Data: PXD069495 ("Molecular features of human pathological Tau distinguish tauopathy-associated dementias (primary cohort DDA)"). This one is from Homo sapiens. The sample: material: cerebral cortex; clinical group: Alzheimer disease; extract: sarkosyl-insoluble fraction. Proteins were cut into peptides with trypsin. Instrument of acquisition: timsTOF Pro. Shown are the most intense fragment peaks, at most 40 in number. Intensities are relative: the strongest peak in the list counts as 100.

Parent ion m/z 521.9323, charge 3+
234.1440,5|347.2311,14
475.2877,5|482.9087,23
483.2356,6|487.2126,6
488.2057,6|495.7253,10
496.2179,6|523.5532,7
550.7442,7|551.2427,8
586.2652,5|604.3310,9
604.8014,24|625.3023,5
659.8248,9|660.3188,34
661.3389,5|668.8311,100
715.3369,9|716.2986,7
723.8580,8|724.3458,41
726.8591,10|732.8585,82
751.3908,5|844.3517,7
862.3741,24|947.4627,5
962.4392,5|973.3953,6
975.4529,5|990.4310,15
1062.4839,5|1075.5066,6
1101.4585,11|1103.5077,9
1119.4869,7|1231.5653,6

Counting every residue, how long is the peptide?
13 residues long.

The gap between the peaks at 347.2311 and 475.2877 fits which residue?
The spacing comes out at 128.0566. That corresponds to glutamine (Q), residue mass 128.0586.

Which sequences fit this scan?
VQQGERDFEQISK (very strong, 99%)

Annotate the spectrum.
234.1440: y2
347.2311: y3
475.2877: y4
604.3310: y5
604.8014: y10 2+
659.8248: y11-H2O 2+
660.3188: y11-NH3 2+
668.8311: y11 2+
723.8580: y12-H2O 2+
724.3458: y12-NH3 2+
732.8585: y12 2+
751.3908: y6

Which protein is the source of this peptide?
Sorting nexin-2 (SNX2, O60749), residues 457 to 469.